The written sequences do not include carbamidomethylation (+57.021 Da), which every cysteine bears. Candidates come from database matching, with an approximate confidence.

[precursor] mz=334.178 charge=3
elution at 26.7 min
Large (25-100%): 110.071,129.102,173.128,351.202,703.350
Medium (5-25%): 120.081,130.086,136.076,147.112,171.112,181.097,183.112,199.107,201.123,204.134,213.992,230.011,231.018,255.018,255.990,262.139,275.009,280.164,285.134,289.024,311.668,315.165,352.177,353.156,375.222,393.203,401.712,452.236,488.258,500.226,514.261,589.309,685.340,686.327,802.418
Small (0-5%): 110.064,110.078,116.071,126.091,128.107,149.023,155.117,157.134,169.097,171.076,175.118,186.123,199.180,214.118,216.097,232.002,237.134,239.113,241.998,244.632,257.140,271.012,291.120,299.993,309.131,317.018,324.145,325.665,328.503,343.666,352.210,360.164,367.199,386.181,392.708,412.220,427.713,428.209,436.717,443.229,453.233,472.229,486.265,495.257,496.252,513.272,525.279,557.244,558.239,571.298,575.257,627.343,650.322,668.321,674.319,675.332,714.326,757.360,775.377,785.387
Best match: PTVNTHFGK (99%)
Mods: none
Formula: C45H69N13O13
Theoretical neutral mass: 999.5138 Da
Bonds covered: 8 of 8
Protein: Neuroligin-3 (NLGN3, Q9NZ94)
Location: 42-50
Protein's organism: Homo sapiens
Fragment assignments: internal-TV-CO = 173.128 | y6 = 703.350 | y3 = 351.202 | imm. H = 110.071 | y1-H2O = 129.102 | a2 = 171.112 | y4 = 488.258 | internal-TV = 201.123 | y6-NH3 = 686.327 | internal-NTH = 353.156 | y2 = 204.134 | y5 = 589.309 | y1 = 147.112 | internal-HF = 285.134 | b2 = 199.107 | internal-NTHF = 500.226 | y8 2+ = 452.236 | y1-NH3 = 130.086 | imm. F = 120.081 | y6-H2O = 685.340 | y7 2+ = 401.712 | internal-TV-H2O = 183.112 | b3-H2O = 280.164 | y7 = 802.418 | b2-H2O = 181.097 | y6 2+ = 352.177 | internal-TVN = 315.165 | y7-NH3 2+ = 393.203 | y2-H2O = 186.123 | internal-VN = 214.118 | y8-H2O 2+ = 443.229 | b4 = 412.220 | b6 2+ = 325.665 | b6 = 650.322 | b8 2+ = 427.713 | internal-HF-CO = 257.140 | y6-NH3 2+ = 343.666 | b5-H2O = 495.257 | y5-H2O = 571.298 | internal-TH = 239.113 | internal-THF = 386.181 | internal-NT = 216.097 | y4 2+ = 244.632 | parent-NH3 3+ = 328.503 | y7-H2O 2+ = 392.708 | y7-NH3 = 785.387

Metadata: Source organism: Homo sapiens. The technique used to fragment the peptides was HCD.